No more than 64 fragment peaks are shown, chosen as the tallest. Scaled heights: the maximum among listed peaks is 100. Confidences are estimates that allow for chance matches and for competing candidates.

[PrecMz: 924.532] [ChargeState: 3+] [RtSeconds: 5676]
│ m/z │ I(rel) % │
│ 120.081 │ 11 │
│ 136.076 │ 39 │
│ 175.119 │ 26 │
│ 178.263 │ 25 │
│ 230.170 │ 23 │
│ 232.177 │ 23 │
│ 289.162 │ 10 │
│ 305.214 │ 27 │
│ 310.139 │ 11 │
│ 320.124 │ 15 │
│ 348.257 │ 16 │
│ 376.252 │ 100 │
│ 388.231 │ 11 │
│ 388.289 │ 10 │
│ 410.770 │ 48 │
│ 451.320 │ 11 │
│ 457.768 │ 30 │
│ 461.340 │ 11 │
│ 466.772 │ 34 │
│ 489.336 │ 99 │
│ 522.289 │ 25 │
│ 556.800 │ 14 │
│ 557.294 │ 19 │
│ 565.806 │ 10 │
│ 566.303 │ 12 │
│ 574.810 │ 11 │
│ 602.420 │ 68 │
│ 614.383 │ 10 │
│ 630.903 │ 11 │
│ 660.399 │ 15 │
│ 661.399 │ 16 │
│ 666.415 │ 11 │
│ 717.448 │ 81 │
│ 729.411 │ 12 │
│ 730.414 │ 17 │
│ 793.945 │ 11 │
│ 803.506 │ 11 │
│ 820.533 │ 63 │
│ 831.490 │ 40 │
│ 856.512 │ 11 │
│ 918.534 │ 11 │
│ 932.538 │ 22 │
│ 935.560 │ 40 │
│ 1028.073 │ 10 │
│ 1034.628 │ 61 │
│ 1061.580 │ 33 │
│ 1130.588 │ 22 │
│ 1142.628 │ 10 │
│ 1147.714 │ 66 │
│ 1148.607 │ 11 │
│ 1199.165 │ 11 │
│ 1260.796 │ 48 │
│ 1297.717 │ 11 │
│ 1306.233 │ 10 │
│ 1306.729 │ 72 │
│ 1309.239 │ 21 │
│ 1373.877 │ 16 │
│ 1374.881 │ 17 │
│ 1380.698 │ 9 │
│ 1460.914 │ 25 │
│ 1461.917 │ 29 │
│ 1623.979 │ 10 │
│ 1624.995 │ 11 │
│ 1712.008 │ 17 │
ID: [TMTpro]-AIIDNTESYSLLIVDK[TMTpro]VNR
Assignment confidence: 99%
Next best: none close
Chemical formula: C111[13C]14H209N27[15N]4O38
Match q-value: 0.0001
Organism: Mus musculus
Neutral mass: 2770.574 Da
Peak annotations: immonium Y 136.076, y1 175.119, y2 289.162, cleaved tag 305.214, a1 348.257, b1 376.252, y3 388.231, y4²⁺ 410.770, a2 461.340, b2 489.336, b3 602.420, y8²⁺ 630.903, b4 717.448, y4-NH3 803.506, y4 820.533, b5 831.490, parent-H2O³⁺ 918.534, b6 932.538, y5 935.560, y15²⁺ 1028.073, y6 1034.628, b7 1061.580, y7 1147.714, b8 1148.607, y8 1260.796, y9 1373.877, y9 iso1 1374.881, b10-H2O 1380.698, y10 1460.914, y10 iso1 1461.917, y11 1623.979, y11 iso1 1624.995

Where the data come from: The analysed material came from Mus musculus. Sample conditions: material: heart. The proteins underwent trypsin digestion. Instrument used: Orbitrap Fusion Lumos. Fragmentation used: HCD.